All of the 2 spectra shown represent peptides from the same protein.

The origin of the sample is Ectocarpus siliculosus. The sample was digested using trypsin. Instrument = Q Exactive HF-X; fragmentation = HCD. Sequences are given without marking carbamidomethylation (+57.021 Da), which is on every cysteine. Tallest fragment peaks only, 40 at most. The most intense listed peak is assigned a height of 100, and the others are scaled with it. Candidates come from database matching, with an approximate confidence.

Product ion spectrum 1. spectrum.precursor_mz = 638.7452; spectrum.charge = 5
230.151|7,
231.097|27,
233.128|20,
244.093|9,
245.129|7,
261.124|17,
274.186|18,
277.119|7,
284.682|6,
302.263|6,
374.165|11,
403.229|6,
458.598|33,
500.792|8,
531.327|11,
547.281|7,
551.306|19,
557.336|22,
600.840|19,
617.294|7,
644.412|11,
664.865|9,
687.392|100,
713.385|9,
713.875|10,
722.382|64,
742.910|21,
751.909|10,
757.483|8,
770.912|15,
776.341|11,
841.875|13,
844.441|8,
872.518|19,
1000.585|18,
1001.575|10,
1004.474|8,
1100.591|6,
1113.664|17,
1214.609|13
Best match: KTPLPDHIQAVQDPFEPYLQDIIKEVR (prob. 99%)
Peak labels: 274.186 (y2) | 403.229 (y3) | 531.327 (y4) | 644.412 (y5) | 757.483 (y6) | 872.518 (y7) | 1000.585 (y8) | 500.792 (y8++) | 1113.664 (y9) | 557.336 (y9++) | 687.392 (y11++) | 458.598 (y11+++) | 751.909 (y12++) | 230.151 (b2) | 551.306 (b10++) | 600.840 (b11++) | 664.865 (b12++) | 722.382 (b13++) | 770.912 (b14++) | 844.441 (b15++) | 742.910 (y12-H2O++) | 713.385 (b13-H2O++) | 713.875 (b13-NH3++) | 233.128 (int(PY-CO)) | 244.093 (int(QD)) | 245.129 (int(PF)) | 261.124 (int(PY)) | 277.119 (int(FE)) | 617.294 (int(PYLQD))

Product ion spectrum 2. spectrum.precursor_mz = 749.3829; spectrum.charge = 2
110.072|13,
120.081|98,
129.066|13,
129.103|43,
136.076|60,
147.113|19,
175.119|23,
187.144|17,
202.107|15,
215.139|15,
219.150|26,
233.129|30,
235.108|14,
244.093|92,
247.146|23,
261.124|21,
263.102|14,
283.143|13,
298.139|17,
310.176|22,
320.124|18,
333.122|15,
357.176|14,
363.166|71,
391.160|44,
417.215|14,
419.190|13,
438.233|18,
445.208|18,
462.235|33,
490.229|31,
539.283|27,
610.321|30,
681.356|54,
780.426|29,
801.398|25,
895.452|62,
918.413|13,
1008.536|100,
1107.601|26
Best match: AGDFVLDVAATQYK (prob. 99%)
Peak labels: 147.113 (y1) | 310.176 (y2) | 438.233 (y3) | 539.283 (y4) | 610.321 (y5) | 681.356 (y6) | 780.426 (y7) | 895.452 (y8) | 1008.536 (y9) | 1107.601 (y10) | 129.066 (b2) | 244.093 (b3) | 391.160 (b4) | 490.229 (b5) | 129.103 (y1-H2O) | 363.166 (a4) | 462.235 (a5) | 219.150 (int(FV-CO)) | 235.108 (int(DF-CO)) | 247.146 (int(FV)) | 263.102 (int(DF)) | 320.124 (int(GDF)) | 357.176 (int(DVAA)) | 419.190 (int(GDFV)) | 120.081 (immonium F) | 136.076 (immonium Y)

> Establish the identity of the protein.
Ubiquinol cytochrome c reductase subunit QCR7 (QCR, D8LK78).

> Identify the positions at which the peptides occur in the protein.
AGDFVLDVAATQYK (8-21), KTPLPDHIQAVQDPFEPYLQDIIKEVR (75-101).

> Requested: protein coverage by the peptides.
They cover 36% of the protein, 41 of its 113 residues.